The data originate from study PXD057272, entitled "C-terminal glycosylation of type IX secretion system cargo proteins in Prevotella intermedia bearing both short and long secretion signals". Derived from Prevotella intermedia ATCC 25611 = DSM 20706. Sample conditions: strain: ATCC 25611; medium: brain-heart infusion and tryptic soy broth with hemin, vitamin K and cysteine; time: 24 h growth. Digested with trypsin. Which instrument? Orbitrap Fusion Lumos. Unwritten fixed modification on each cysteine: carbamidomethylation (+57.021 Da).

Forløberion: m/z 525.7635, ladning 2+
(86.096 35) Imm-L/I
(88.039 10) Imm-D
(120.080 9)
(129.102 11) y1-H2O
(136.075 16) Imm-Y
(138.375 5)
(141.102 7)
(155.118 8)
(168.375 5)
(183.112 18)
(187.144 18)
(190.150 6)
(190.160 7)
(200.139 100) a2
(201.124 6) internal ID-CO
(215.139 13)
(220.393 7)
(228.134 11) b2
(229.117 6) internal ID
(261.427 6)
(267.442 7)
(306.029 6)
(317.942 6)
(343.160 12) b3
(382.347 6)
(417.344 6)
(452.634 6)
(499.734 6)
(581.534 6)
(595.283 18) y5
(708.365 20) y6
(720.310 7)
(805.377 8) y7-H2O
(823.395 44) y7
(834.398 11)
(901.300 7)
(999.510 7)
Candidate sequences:
1) NIDLGYNNK | 90%
Formula: C45H71N13O16
Calculated mass: 1049.5142 Da
Precursor error: -1.6 ppm
Intensity explained: 61%
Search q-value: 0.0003
Stretches of unproven order: N1-I2, G5-K9